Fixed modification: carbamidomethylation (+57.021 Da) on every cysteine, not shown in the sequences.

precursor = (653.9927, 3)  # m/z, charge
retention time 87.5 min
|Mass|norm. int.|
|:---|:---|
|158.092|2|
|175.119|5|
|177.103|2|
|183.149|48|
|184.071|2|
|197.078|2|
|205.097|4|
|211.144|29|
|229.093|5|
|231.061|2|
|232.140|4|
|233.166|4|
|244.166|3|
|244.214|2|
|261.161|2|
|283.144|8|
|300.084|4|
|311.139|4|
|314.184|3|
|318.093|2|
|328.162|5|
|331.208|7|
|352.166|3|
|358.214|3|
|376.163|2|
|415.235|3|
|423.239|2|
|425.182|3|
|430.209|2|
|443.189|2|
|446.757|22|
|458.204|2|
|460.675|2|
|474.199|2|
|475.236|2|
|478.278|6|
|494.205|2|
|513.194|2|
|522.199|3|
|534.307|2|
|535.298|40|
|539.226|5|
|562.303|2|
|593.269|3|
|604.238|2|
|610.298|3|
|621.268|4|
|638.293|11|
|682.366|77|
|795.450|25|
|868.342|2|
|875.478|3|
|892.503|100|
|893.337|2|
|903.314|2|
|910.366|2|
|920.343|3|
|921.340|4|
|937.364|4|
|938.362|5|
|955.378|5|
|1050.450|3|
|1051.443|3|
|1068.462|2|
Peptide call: YFNNVDDSIPLFGFVGR
Confidence in the match: 99%
Competing matches: nothing close
Mods: none
Elemental formula: C92H130N22O26
Calculated monoisotopic mass: 1958.9527 Da
Error: +1.8 ppm
Matched intensity: 91%
Backbone bonds with an ion: 14 of 16
From protein: Glycosyltransferase, putative (EHI_085980, C4M353)
Protein's organism: Entamoeba histolytica
Observed mass: 1958.956 Da
Peak labels: y(1)-NH3 (158.09), y(1) (175.12), int FG-CO (177.10), int IP-CO (183.15), int FG (205.10), int IP (211.14), int NN (229.09), int DD (231.06), y(2) (232.14), int LF-CO (233.17), int LF (261.16), a(2) (283.14), int DDS-H2O (300.08), b(2) (311.14), y(3)-NH3 (314.18), int DDS (318.09), int NNV (328.16), y(3) (331.21), int FGF (352.17), int PLF (358.21), int FNN (376.16), int PLFG (415.24), b(3) (425.18), int NNVD (443.19), y(8)^2+ (446.76), y(4) (478.28), b(4)-NH3 (522.20), y(5) (535.30), b(4) (539.23), int PLFGF (562.30), a(5) (610.30), b(5)-NH3 (621.27), b(5) (638.29), y(6) (682.37), y(7) (795.45), b(7) (868.34), y(8)-NH3 (875.48), y(8) (892.50), b(8)-H2O (937.36), b(8) (955.38), b(9)-H2O (1050.45), b(9)-NH3 (1051.44), b(9) (1068.46)

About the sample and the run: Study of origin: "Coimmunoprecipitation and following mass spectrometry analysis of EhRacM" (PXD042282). Taxon: Entamoeba histolytica HM-1:IMSS. The sample: strain: HM-1:IMSS; material: trophozoites; genotype: HA-EhRacM overexpression; treatment: DSP crosslinking; medium: BIS medium; extract: anti-HA co-immunoprecipitation eluate. Peptides were generated by digestion with trypsin. MS/MS acquired on Orbitrap Fusion Lumos.